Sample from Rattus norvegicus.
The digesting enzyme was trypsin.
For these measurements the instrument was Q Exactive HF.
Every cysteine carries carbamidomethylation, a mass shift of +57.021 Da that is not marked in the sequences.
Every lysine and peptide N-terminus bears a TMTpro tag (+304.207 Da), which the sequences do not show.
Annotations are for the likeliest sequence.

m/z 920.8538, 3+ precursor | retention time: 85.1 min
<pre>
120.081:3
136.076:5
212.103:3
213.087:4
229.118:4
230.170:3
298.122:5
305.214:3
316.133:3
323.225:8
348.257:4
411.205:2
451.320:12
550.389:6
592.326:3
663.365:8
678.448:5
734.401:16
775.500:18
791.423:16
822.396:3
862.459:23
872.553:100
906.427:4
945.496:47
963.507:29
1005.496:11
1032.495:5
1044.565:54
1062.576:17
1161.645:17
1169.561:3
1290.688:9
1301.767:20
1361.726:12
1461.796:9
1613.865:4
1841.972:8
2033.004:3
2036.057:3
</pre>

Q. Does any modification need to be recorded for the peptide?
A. None.

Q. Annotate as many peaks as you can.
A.
451.32 y1
550.39 y2
678.45 y3
775.50 y4
872.55 y5
592.33 b3
663.37 b4
734.40 b5
791.42 b6
862.46 b7
963.51 b8
1062.58 b9
1161.65 b10
1290.69 b11
1361.73 b12
945.50 b8-H2O
1044.57 b9-H2O
229.12 int. VE
298.12 int. PMS-H2O
316.13 int. PMS
305.21 whole tag

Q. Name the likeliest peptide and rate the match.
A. GTEAAGATVVEAVPMSLPPQVK [very high, 99%]

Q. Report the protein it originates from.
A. Alpha-1-antiproteinase (Serpina1, P17475), residues 362 to 383.

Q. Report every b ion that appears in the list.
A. b3, b4, b5, b6, b7, b8, b9, b10, b11 and b12.

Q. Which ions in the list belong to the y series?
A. y1, y2, y3, y4 and y5.

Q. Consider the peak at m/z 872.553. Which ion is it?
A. At m/z 872.553: y5, corresponding to the last 5 residues (PPQVK), charge 1+.